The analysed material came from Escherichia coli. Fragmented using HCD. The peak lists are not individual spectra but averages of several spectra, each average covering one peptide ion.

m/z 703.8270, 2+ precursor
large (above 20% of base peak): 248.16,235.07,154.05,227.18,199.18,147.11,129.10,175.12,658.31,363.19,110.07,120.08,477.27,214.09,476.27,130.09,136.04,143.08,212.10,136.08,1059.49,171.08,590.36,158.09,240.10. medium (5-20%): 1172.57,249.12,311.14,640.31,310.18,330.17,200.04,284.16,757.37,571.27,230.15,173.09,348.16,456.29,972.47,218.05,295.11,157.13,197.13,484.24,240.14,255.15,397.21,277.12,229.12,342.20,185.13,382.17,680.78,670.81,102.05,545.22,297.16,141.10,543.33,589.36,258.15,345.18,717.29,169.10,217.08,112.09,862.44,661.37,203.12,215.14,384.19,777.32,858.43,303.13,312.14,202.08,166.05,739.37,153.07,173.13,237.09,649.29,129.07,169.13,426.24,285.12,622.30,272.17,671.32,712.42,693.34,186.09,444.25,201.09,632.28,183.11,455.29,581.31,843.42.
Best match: SM(ox)LSNTVSSSSYK (99%)
PTMs: oxidation on M2 | Share of listed intensity explained: 28% | Bonds covered: 11 of 12 | Residues the ladder does not order: S1-M2
Fragment matches: 147.11 y1, 310.18 y2, 397.21 y3, 484.24 y4, 571.27 y5, 658.31 y6, 757.37 y7, 858.43 y8, 972.47 y9, 1059.49 y10, 1172.57 y11, 235.07 b2, 348.16 b3, 129.10 y1-H2O, 130.09 y1-NH3, 739.37 y7-H2O, 171.08 b2-CH4SO, 284.16 b3-CH4SO, 632.28 b6-H2O, 285.12 int SNT-H2O, 303.13 int SNT, 136.08 Y immonium